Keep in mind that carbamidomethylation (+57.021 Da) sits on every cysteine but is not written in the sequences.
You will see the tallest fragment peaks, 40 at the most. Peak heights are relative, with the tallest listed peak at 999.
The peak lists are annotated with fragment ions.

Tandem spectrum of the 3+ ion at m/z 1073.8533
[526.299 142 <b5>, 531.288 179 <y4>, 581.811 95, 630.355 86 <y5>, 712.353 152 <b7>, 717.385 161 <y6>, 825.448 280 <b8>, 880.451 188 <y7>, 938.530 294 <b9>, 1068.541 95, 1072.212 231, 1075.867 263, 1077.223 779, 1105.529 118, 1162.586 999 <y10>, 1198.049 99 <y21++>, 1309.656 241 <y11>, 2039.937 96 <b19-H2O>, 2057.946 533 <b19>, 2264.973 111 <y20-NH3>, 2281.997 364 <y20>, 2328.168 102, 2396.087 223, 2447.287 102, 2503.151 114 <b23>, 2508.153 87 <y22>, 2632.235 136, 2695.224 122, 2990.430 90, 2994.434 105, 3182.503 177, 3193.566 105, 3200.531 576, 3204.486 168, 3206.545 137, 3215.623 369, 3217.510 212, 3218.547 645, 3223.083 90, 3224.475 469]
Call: VQNALGEIIN[+0.9840]GYYDSGTNFPANYSVDIQR (0.65); VQNALGEIINGYYDSGTN[+0.9840]FPANYSVDIQR (0.15); anything else (0.20)

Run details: The sample was prepared from Chryseobacterium nematophagum. Conditions of this sample: material: culture supernatant (secreted proteins); genotype: wild type; time: overnight culture; extract: TCA precipitation. Proteins were cut into peptides with trypsin. For these measurements the instrument was timsTOF HT.